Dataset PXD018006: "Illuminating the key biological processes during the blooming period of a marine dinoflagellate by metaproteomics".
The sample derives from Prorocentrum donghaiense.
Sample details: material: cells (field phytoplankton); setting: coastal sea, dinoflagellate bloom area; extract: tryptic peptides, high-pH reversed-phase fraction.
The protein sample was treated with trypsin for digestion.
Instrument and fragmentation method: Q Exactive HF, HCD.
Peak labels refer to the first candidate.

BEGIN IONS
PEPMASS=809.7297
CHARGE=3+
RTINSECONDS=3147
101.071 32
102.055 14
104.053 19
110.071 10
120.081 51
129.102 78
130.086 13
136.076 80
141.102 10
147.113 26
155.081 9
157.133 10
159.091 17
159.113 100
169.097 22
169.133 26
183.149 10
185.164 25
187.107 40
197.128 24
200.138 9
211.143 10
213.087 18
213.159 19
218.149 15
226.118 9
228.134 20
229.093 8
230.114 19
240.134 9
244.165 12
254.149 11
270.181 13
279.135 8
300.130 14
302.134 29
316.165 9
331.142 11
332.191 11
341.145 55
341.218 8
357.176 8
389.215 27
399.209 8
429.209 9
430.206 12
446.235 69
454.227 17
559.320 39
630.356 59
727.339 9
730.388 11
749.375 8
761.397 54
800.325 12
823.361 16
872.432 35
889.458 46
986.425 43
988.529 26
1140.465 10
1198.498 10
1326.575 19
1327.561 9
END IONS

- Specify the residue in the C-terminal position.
  K = lysine.

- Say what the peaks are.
  y1 +K 147.113, y2 +A 218.149, y3 +N 332.191, y4 +G 389.215, y5 +G 446.235, y6 +I 559.320, y7 +A 630.356, y8 +M 761.397, y9 +Q 889.458, y10 +V 988.529, b2 +SV 187.107, b3 +D 302.134, b7 823.361, b8 +Y 986.425, b10 +PD 1198.498, b11 +Q 1326.575, y1-18 129.102, y1-17 130.086, y2-18 200.138, y5-17 429.209, y9-17 872.432, b2-18 169.097, a2 159.113, int. LV-28 185.164, int. PD 213.087, int. LV 213.159, int. VQ 228.134, int. GGN 229.093, int. GGNA 300.130, int. QMA 331.142, int. PDQ 341.145, int. QLV 341.218, int. DQL 357.176, int. PDQL 454.227, immonium Q 101.071, immonium M 104.053, immonium F 120.081, immonium Y 136.076

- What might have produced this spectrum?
  SVDMDKFYPDQLVQMAIGGNAK
Confidence: 0.99
Other contenders: -

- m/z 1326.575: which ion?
  m/z 1326.575 = b11; the first 11 residues (SVDMDKFYPDQ), charge 1+.